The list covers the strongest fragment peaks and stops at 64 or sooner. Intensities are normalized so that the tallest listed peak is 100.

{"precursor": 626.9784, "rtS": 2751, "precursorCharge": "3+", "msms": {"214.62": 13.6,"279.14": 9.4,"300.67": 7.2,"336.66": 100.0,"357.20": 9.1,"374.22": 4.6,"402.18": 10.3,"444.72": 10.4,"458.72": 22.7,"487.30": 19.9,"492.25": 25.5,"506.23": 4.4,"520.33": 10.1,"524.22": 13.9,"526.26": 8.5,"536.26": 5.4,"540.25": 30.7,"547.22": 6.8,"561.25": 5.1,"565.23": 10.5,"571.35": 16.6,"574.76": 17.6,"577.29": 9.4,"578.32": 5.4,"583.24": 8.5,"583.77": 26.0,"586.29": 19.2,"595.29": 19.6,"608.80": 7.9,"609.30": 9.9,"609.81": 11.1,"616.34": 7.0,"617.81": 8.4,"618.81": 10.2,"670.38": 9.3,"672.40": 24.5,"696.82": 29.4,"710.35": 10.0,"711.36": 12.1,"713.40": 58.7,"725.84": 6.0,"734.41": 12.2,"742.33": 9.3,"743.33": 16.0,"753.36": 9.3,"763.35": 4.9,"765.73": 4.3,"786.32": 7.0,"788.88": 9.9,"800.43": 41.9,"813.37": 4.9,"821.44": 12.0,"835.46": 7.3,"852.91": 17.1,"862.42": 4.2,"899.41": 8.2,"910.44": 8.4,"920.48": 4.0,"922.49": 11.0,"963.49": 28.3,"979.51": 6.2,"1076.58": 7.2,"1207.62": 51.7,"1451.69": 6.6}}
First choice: RRDEDMLYSPELAQR
Match probability: 99%
Mods: none
Chemical formula: C78H127N25O27S
Calculated mass: 1877.9054 Da
Error: +4.2 ppm
Intensity explained: 58%
Protein match: WW domain-binding protein 11 (Wbp11, Q923D5)
Taxon: Mus musculus
Neutral mass: 1877.913 Da
Stretches of unproven order: R1-D3
Marked peaks:
- 214.62: b3(2+)
- 279.14: b4(2+)
- 336.66: b5(2+)
- 357.20: y6(2+)
- 374.22: y3
- 402.18: b6(2+)
- 458.72: b7(2+)
- 487.30: y4
- 540.25: b8(2+)
- 574.76: b9-H2O(2+)
- 583.77: b9(2+)
- 616.34: y5
- 696.82: b11(2+)
- 713.40: y6
- 753.36: b12(2+)
- 786.32: b6-NH3
- 788.88: b13(2+)
- 800.43: y7
- 852.91: b14(2+)
- 899.41: b7-NH3
- 963.49: y8
- 1076.58: y9
- 1207.62: y10
- 1451.69: y12

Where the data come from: The sample was taken from Mus musculus. Sample details: strain: mouse embryonic stem cells; material: nuclear extract; treatment: DSSO cross-linking; extract: anti-ARID1A immunoprecipitation, high-pH reversed-phase fractionated. The protease used was trypsin. MS2 spectra: CID, acquired on Orbitrap Fusion Lumos.